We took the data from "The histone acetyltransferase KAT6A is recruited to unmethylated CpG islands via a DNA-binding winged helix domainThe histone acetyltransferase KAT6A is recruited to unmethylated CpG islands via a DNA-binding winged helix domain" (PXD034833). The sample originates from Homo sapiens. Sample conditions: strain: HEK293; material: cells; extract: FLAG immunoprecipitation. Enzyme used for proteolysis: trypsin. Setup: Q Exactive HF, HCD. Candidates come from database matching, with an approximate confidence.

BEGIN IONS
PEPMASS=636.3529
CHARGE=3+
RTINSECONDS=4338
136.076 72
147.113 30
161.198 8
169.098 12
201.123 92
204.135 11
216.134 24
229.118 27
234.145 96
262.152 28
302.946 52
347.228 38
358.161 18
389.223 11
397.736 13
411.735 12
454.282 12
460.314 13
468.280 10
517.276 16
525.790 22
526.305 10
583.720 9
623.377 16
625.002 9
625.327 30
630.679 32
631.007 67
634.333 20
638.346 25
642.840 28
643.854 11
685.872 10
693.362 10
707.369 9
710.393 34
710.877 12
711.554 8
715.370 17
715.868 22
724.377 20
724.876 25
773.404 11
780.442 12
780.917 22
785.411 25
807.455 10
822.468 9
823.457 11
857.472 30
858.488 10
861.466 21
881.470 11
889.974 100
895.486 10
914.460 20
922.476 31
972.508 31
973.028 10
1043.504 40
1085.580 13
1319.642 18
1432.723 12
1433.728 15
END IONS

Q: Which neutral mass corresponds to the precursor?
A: Multiplying (m/z − 1.00728) by 3 gives a neutral mass of 1906.037 Da.

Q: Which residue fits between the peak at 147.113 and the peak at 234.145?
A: The gap amounts to 87.032; the matching residue is serine (S) at residue mass 87.032.

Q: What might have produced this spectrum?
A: KGYGRFLIDFSYLLSK - high

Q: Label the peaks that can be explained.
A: y1 = 147.113; y2 = 234.145; y3 = 347.228; y4 = 460.314; y5 = 623.377; y7 = 857.472; y8 = 972.508; y9 = 1085.580; y14(2+) = 861.466; y15(2+) = 889.974; b7 = 822.468; b7(2+) = 411.735; b8(2+) = 468.280; b9(2+) = 525.790; b11(2+) = 642.840; b12(2+) = 724.377; b13(2+) = 780.917; y2-H2O = 216.134; y15-NH3(2+) = 881.470; b2-NH3 = 169.098; b9-NH3(2+) = 517.276; b11-NH3(2+) = 634.333; b12-H2O(2+) = 715.370; b12-NH3(2+) = 715.868; p-NH3(3+) = 630.679; int(LS) = 201.123; int(ID) = 229.118; immonium Y = 136.076; p-NH3(3+) 13C = 631.007; b12(2+) 13C = 724.876

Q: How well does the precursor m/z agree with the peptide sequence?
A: Compared with the calculated m/z (636.3524), the error amounts to +0.8 ppm.

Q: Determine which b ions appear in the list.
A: b7, b8, b9, b11, b12 and b13.

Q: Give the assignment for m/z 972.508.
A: That peak, m/z 972.508, is y8: the last 8 residues (DFSYLLSK), charge 1+.